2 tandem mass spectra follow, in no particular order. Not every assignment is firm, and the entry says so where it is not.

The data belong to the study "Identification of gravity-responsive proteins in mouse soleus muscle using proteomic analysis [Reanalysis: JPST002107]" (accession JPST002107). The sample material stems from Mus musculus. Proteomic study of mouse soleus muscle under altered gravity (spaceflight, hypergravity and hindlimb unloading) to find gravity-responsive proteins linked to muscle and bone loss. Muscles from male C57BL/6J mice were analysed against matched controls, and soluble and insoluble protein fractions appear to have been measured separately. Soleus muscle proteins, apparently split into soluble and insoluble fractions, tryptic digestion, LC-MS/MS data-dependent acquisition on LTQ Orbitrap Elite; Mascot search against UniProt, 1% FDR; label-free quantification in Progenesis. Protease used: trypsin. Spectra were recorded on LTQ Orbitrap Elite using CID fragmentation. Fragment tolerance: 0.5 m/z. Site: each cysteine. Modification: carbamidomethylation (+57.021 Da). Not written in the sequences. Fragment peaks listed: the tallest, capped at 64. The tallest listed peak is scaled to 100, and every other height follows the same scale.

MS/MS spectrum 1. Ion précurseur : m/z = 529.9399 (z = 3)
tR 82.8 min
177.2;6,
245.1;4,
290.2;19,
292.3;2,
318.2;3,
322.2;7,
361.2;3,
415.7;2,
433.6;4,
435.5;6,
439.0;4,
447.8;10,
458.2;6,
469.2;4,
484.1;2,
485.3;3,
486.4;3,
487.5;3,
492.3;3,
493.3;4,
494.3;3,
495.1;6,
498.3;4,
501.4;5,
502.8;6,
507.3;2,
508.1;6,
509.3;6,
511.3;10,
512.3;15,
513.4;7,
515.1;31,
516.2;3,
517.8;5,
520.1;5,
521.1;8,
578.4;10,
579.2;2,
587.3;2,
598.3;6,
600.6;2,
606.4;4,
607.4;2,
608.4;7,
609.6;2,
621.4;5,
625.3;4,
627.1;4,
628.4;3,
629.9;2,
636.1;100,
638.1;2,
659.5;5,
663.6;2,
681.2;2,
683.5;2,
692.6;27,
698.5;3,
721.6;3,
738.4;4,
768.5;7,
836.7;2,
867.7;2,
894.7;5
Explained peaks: 447.8 b7^2; 498.3 b4-H2O; 629.9 y10^2
Rank 1: DLTWYQSSSFIIK
Certainty: 25%
Competing matches: VFADGLALSPAGGAADR (15%)
Neutral mass: 1586.798 Da

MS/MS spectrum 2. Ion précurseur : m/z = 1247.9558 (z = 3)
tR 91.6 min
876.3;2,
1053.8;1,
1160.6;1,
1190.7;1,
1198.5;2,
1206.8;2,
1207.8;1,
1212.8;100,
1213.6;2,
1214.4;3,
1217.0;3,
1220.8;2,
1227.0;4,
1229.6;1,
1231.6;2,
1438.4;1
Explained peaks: none made
Rank 1: no reliable match
Neutral mass: 3740.846 Da